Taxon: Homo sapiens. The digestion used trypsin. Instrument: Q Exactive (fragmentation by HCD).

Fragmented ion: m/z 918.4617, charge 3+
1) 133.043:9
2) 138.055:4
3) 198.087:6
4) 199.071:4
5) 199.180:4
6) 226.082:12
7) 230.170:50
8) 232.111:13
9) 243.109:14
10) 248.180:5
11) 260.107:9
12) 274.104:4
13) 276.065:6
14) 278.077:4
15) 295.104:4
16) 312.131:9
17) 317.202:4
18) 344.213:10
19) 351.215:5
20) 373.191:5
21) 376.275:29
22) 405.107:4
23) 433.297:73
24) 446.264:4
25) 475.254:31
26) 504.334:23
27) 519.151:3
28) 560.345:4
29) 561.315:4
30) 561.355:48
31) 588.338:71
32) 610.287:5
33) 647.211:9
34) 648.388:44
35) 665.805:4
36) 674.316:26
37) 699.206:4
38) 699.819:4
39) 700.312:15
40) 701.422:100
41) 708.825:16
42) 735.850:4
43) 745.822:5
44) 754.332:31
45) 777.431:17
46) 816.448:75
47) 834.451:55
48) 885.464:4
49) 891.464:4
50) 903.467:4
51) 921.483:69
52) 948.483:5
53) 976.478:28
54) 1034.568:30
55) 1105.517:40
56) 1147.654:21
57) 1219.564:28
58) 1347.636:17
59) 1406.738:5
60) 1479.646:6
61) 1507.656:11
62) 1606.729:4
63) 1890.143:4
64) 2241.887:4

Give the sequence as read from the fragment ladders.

Given a precursor m/z of 918.4617 and a charge of 3+, the neutral mass equals 2752.363 Da.

y ions read from the C-terminal end; the starting point is water plus a proton (19.018):
y1 376.275: +357.257 = K(+229.16)
y2 433.297: +57.022 = G
y3 504.334: +71.037 = A
y4 561.355: +57.021 = G
y5 648.388: +87.033 = S
y6 777.431: +129.043 = E
y7 834.451: +57.020 = G
y8 921.483: +87.032 = S
y9 1034.568: +113.085 = L/I
y10 1147.654: +113.086 = L/I
From the final y ion to the full peptide (MH+): 1605.72 = a gap (residues unknown)

From the N-terminus, the b series, with one proton (1.007) as its origin:
b1 344.213: +343.206 = N with the terminal +229.16
b2 475.254: +131.041 = M
b3 588.338: +113.084 = L/I
b4 701.422: +113.084 = L/I
b5 816.448: +115.026 = D
b6 976.478: +160.030 = C(+57.02)
b7 1105.517: +129.039 = E
b8 1219.564: +114.047 = N
b10 1507.656: +288.092 = possibly C(+57.02) + Q
b11 1606.729: +99.073 = V

Sequence with mass gaps: (tmt)-NMLLDC(cam)EN[288.092 Da]VLLSGESGAGK(tmt). L is written for L/I.

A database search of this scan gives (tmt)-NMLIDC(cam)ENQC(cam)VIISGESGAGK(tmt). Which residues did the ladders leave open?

QC(cam) weighs 288.089, for the gap of 288.092.
Calculated mass 2752.360 Da; observed 2752.363 Da.

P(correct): 99%
Marked peaks:
133.04,imm(C(cam))
230.17,tag ion
232.11,internal C(cam)V-CO
243.11,internal NQ
260.11,internal C(cam)V
274.10,internal SGE
276.07,internal DC(cam)
344.21,b1
373.19,internal C(cam)VI
376.28,y1
405.11,internal DC(cam)E
433.30,y2
475.25,b2
504.33,y3
519.15,internal DC(cam)EN
560.35,a3
561.36,y4
588.34,b3
648.39,y5
701.42,b4
777.43,y6
816.45,b5
834.45,y7
903.47,y8-H2O
921.48,y8
948.48,a6
976.48,b6
1034.57,y9
1105.52,b7
1147.65,y10
1219.56,b8
1507.66,b10
1606.73,b11